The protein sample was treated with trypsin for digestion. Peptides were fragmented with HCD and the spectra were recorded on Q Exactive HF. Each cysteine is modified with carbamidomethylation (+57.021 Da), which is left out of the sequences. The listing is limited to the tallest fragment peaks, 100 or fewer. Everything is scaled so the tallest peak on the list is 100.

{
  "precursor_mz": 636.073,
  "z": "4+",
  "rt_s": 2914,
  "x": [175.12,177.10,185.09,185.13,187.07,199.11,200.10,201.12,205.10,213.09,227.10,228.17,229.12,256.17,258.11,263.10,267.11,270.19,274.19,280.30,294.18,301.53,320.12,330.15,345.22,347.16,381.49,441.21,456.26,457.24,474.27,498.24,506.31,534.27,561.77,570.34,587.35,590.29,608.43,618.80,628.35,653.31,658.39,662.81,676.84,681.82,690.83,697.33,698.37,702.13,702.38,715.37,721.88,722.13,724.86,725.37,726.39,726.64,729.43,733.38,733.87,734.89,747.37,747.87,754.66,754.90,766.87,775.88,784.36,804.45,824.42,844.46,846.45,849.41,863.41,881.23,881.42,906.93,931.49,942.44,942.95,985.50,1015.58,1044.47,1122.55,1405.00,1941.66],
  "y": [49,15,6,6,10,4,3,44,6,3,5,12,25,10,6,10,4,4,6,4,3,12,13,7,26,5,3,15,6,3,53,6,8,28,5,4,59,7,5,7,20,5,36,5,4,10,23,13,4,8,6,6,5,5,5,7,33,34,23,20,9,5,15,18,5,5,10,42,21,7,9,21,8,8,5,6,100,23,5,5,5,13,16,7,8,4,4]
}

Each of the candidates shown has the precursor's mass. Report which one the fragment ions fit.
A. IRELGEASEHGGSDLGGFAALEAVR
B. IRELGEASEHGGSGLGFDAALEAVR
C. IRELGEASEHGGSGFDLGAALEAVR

B, that is, IRELGEASEHGGSGLGFDAALEAVR.

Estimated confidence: 99%
Fragment assignments:
175.12  y1
274.19  y2
345.22  y3
474.27  y4
587.35  y5
294.18  y5++
658.39  y6
729.43  y7
844.46  y8
270.19  b2
985.50  b9
1122.55  b10
561.77  b10++
590.29  b11++
618.80  b12++
690.83  b14++
747.37  b15++
775.88  b16++
849.41  b17++
906.93  b18++
942.44  b19++
456.26  y4-H2O
457.24  y4-NH3
653.31  b13-H2O++
681.82  b14-H2O++
766.87  b16-H2O++
177.10  GF-CO internal
185.13  AL internal
187.07  GE internal
205.10  GF internal
256.17  AAL internal
258.11  GEA internal
263.10  FD internal
320.12  GFD internal
747.87  b15++ 13C